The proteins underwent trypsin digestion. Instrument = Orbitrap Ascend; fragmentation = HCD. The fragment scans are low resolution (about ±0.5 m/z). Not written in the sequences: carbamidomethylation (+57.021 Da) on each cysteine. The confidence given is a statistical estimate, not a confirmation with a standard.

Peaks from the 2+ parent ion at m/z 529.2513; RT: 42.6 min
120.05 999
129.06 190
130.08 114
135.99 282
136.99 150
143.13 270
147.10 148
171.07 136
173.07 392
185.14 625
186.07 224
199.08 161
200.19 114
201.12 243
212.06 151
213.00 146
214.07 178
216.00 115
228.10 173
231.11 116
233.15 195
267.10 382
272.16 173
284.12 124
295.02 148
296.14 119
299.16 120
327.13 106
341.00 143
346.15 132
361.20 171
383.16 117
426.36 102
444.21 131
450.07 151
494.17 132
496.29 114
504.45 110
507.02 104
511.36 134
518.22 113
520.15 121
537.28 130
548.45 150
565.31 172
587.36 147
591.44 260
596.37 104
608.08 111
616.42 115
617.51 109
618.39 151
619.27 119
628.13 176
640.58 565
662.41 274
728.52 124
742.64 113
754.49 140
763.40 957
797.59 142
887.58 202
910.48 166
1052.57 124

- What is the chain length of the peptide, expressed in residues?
  It has 8 residues.

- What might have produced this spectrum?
    FFTNFESR(+10.01) [99%]

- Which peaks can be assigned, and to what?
  y1	185.14
y2	272.16
y4	548.45
y5	662.41
y6	763.40
y7	910.48
a2	267.10
precursor-H2O++	520.15

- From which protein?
  Pyridoxine-5'-phosphate oxidase (PNPO, Q9NVS9), residues 109 to 116.

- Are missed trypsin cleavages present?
  None present.